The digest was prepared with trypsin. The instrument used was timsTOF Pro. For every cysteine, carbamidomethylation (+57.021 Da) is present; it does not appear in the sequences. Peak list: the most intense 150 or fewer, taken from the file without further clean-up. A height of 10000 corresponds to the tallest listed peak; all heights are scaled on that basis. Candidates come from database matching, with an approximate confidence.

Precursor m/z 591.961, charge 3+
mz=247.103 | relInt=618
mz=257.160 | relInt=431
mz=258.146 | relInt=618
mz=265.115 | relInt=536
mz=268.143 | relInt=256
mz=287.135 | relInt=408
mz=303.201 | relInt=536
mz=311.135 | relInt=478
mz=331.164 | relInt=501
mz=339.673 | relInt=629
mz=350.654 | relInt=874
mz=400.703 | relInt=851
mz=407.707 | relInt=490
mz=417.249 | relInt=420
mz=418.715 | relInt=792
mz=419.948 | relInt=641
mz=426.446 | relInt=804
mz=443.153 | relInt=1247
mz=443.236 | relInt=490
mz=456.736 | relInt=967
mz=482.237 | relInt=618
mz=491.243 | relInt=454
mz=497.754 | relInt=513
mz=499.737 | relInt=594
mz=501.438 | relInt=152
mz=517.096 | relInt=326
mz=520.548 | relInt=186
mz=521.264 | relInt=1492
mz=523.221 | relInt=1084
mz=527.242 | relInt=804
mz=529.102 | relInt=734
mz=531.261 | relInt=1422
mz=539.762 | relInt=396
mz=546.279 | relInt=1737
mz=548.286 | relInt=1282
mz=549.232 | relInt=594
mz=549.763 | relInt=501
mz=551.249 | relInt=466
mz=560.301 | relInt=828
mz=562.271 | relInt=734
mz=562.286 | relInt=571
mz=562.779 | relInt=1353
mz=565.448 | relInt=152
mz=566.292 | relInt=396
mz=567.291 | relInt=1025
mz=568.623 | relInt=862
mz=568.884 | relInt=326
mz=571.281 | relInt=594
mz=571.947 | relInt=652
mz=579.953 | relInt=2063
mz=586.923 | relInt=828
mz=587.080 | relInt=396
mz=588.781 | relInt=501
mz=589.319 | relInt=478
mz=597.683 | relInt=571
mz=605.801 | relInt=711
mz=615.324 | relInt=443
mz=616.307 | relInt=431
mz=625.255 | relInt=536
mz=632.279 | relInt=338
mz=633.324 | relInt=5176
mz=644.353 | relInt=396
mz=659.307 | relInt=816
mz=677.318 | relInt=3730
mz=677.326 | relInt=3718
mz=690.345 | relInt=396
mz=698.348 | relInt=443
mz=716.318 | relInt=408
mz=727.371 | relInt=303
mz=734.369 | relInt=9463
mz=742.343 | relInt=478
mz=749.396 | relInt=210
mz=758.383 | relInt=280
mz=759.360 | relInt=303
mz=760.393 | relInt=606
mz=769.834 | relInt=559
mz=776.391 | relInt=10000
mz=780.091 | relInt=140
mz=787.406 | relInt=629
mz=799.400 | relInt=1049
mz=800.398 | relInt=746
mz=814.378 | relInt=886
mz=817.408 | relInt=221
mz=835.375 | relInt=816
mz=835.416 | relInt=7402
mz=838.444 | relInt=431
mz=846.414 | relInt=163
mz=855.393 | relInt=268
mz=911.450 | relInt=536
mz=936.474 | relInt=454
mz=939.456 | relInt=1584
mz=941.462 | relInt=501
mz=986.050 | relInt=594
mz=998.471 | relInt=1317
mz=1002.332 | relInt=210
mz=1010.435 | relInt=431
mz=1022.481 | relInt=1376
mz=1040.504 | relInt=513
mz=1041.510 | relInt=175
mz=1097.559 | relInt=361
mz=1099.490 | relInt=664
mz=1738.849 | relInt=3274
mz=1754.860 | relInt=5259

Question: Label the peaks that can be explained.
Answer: 417.249 [y3 +IER], 546.279 [y4 +E], 633.324 [y5 +S], 734.369 [y6 +T], 835.416 [y7 +T], 998.471 [y8 +Y], 499.737 [y8^2+], 1097.559 [y9 +V], 677.326 [b6], 776.391 [b7 +V], 939.456 [b8 +Y], 1040.504 [b9 +T], 571.281 [b10^2+ +T], 287.135 [y2-NH3], 817.408 [y7-H2O], 814.378 [y14-H2O^2+], 531.261 [b5-H2O], 659.307 [b6-H2O], 758.383 [b7-H2O], 759.360 [b7-NH3], 1022.481 [b9-H2O], 562.271 [b10-H2O^2+], 605.801 [b11-H2O^2+], 1041.510 [b9 M+1]

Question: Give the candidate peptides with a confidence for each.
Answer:
1. KGFDTQVYTTSEIER [99%]

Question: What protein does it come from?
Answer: 3-isopropylmalate dehydrogenase (leuB, Q9ABN3), residues 152 to 166.

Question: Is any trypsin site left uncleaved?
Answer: Missed cleavage count: 1; located after K1.

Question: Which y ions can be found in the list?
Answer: y3, y4, y5, y6, y7, y8 and y9.

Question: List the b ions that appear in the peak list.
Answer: b6, b7, b8, b9 and b10.